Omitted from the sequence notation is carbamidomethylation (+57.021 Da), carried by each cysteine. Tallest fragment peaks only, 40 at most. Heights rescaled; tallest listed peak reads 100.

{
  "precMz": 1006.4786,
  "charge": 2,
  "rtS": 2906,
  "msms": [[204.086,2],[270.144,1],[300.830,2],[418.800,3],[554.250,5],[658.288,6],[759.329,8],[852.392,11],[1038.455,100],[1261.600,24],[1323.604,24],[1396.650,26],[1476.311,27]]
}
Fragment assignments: 852.392 is y9 | 1038.455 is y11 | 1323.604 is y13
Potential peptides:
1) TSGSSVVAWVGEAGGAYNSGR: 0.60

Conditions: Protease used: trypsin. The spectra were recorded on Q Exactive.